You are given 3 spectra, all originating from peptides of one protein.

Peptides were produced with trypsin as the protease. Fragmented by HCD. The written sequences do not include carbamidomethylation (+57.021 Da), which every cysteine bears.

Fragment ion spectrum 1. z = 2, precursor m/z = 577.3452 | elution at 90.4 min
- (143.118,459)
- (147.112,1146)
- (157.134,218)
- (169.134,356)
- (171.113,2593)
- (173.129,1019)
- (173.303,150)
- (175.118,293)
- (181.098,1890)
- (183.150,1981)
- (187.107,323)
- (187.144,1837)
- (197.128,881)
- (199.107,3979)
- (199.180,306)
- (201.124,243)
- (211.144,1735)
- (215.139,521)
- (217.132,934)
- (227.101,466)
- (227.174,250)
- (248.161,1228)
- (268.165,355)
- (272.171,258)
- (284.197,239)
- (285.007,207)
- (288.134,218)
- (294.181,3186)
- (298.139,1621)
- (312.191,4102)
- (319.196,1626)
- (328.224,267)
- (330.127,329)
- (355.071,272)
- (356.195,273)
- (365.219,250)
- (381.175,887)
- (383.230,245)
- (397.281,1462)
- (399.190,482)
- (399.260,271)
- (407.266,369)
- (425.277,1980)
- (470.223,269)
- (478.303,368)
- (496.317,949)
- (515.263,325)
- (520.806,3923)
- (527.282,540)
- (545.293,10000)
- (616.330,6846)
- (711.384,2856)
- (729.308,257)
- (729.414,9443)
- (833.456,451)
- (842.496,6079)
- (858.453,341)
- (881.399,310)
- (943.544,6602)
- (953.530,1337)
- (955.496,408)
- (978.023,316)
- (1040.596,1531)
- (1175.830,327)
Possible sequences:
#1 IPTILAPEATK 99%
Interpreted peaks:
ion	m/z
y1	147.11
internal PT-CO	171.11
internal PT-H2O	181.10
a2	183.15
internal TI-CO	187.14
internal TI-H2O	197.13
internal PT	199.11
internal IL-CO	199.18
b2	211.14
internal TI	215.14
internal PE	227.10
internal IL	227.17
y2	248.16
a3	284.20
b3-H2O	294.18
internal APE	298.14
b3	312.19
y3	319.20
internal TIL	328.22
a4	397.28
internal PEAT	399.19
internal TILA	399.26
b4-H2O	407.27
b4	425.28
y10²⁺	520.81
y5-H2O	527.28
y5	545.29
y6	616.33
y7	729.41
y8	842.50
y9	943.54
y10	1040.60

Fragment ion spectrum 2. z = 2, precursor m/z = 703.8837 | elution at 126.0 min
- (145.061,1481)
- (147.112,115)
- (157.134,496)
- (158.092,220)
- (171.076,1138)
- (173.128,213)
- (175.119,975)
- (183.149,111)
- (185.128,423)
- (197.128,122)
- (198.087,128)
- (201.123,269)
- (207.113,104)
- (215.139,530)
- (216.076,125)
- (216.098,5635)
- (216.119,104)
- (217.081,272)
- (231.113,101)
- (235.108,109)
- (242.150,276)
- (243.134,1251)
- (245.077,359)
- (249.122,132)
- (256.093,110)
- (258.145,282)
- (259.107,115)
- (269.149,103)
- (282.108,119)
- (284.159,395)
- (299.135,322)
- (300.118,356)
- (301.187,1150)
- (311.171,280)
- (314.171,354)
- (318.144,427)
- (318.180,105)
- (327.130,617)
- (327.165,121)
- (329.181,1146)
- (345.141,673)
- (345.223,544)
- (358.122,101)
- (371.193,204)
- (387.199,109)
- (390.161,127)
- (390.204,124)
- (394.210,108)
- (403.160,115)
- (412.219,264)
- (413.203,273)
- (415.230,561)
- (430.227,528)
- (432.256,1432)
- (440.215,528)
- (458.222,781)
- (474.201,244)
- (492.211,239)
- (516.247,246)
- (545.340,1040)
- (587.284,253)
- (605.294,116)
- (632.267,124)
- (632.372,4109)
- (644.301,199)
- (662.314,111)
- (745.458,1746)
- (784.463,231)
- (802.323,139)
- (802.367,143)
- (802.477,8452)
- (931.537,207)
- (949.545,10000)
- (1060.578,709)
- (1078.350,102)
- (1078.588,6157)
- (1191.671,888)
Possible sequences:
#1 SGALEFGLSISGIR 99%
Interpreted peaks:
ion	m/z
b2	145.06
internal AL-CO	157.13
y1-NH3	158.09
internal LS-CO	173.13
y1	175.12
internal AL	185.13
b3-H2O	198.09
internal LS	201.12
internal LE-CO	215.14
b3	216.10
internal GAL	242.15
internal LE	243.13
internal GLS	258.15
a4	301.19
b4-H2O	311.17
internal ALE	314.17
internal FGL	318.18
b4	329.18
y3	345.22
internal GALE	371.19
internal LEF	390.20
y4-NH3	415.23
a5	430.23
y4	432.26
b5-H2O	440.22
b5	458.22
y5	545.34
b6-H2O	587.28
b6	605.29
y6	632.37
b7-H2O	644.30
b7	662.31
y7	745.46
y8-H2O	784.46
y8	802.48
y9-H2O	931.54
y9	949.55
y10-H2O	1060.58
y10	1078.59
y11	1191.67

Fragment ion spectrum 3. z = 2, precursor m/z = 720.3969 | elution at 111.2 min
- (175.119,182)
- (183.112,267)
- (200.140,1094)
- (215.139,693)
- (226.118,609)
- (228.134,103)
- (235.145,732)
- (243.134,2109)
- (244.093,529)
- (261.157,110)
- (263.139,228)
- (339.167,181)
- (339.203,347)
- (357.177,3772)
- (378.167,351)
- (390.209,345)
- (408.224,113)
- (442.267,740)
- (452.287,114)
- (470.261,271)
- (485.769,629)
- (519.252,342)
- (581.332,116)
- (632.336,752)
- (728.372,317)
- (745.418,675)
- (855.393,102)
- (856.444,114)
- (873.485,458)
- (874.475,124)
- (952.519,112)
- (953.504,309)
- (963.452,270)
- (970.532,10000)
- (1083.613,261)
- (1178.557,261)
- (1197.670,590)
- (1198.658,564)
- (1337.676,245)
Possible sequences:
#1 IENIPQILEQSR 99%
Interpreted peaks:
ion	m/z
y1	175.12
internal NI-CO	200.14
a2	215.14
internal PQ	226.12
internal NI	228.13
b2	243.13
internal EN	244.09
b3-H2O	339.17
internal IPQ	339.20
b3	357.18
y3	390.21
a4	442.27
internal IPQI	452.29
b4	470.26
y8²⁺	485.77
y4	519.25
internal PQILE	581.33
y5	632.34
y6	745.42
y7-NH3	856.44
y7	873.49
y8-H2O	952.52
y8-NH3	953.50
y8	970.53
y9	1083.61

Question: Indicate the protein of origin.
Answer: CheW-like domain-containing protein (B9G79_05105, A0A1Z3N686, Bdellovibrio bacteriovorus).

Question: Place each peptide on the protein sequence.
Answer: IENIPQILEQSR (146-157), SGALEFGLSISGIR (178-191), IPTILAPEATK (442-452).

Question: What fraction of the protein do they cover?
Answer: 37 of 491 residues, which is 8%.